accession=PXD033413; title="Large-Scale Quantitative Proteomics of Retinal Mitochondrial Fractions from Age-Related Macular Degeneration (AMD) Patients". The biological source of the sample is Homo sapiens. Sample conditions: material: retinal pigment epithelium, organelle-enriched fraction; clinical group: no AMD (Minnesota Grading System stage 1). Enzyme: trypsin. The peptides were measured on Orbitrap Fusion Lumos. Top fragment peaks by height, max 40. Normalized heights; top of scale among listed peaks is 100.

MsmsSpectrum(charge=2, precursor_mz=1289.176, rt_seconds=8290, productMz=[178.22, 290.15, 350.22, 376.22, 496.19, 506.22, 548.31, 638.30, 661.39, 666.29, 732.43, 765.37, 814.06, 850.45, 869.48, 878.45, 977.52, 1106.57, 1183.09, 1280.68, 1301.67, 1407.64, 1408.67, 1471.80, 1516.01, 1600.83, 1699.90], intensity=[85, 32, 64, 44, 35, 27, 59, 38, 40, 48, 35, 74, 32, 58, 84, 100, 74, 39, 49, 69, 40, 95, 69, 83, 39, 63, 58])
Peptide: VIHD(-h2o)NFGIVEGLMTTVHAITATQK, fairly confident, 85%
Modifications: dehydration on D4
Theoretical neutral mass: 2576.3421 Da
Cleavages seen: 12 of 23
Taxon: Homo sapiens
Ion assignments: [(878.45, "b8"), (869.48, "y8"), (1471.80, "y14"), (977.52, "b9"), (765.37, "b7"), (1280.68, "p-NH3²⁺"), (350.22, "b3"), (1600.83, "y15"), (548.31, "y5"), (850.45, "y16²⁺"), (1699.90, "y16"), (1183.09, "y22²⁺"), (376.22, "y3"), (661.39, "y6"), (1301.67, "y12"), (1106.57, "b10"), (732.43, "y7"), (496.19, "int. HD(-h2o)NF")]